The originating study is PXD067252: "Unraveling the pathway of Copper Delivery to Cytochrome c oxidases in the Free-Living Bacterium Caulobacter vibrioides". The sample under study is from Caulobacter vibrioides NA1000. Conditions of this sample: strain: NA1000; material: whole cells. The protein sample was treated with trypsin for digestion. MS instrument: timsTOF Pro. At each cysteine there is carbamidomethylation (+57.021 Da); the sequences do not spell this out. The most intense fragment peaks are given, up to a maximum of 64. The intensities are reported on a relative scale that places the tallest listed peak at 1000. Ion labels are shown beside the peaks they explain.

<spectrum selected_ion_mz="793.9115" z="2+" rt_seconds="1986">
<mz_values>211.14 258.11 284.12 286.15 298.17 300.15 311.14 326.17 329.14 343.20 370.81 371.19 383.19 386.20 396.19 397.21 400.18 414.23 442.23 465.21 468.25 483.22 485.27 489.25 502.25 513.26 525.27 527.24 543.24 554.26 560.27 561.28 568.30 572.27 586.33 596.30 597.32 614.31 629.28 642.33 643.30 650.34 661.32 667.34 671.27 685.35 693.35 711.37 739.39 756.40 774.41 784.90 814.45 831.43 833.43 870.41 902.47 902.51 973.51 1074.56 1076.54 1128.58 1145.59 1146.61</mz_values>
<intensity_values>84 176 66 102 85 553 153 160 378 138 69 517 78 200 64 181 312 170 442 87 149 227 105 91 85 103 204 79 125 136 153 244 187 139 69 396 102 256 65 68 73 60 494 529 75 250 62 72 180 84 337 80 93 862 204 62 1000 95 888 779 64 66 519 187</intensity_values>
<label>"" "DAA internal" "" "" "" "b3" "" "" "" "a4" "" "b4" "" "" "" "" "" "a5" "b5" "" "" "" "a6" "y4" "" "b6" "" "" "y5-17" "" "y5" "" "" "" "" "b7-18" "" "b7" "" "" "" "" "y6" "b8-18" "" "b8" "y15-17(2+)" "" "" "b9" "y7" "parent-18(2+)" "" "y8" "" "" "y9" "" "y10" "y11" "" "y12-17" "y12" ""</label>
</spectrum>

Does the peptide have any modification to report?
No, nothing to report.

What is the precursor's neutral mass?
Mass (neutral) 1585.808 Da, computed as (m/z − 1.00728) × 2.

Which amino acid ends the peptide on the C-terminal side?
The residue is arginine (R).

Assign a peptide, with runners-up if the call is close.
AIDAAATAAGLTAEANR
Match confidence: near certain, 99%